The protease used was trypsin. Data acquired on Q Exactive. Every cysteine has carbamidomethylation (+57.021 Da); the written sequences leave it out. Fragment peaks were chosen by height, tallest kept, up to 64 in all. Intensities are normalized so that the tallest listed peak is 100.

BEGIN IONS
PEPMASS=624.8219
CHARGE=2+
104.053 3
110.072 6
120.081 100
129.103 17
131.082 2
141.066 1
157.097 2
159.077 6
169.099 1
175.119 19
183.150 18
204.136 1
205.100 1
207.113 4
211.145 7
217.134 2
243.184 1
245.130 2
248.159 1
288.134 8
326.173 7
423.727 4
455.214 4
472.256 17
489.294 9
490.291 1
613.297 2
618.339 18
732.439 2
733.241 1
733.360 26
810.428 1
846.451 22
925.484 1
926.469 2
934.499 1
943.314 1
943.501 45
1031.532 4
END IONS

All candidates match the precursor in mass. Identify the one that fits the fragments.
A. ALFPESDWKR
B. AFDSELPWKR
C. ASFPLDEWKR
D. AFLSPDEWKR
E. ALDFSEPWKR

Pick C, ASFPLDEWKR.

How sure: almost certain
Fragment assignments:
y1 175.12
y3 489.29
y4 618.34
y5 733.36
y6 846.45
y6++ 423.73
y7 943.50
y7++ 472.26
b2 159.08
y7-H2O 925.48
y7-NH3 926.47
b2-H2O 141.07
b3-H2O 288.13
b6-H2O 613.30
a2 131.08
int PL-CO 183.15
int PL 211.15
int FP-CO 217.13
int FP 245.13
int PLD 326.17
int PLDE 455.21
imm F 120.08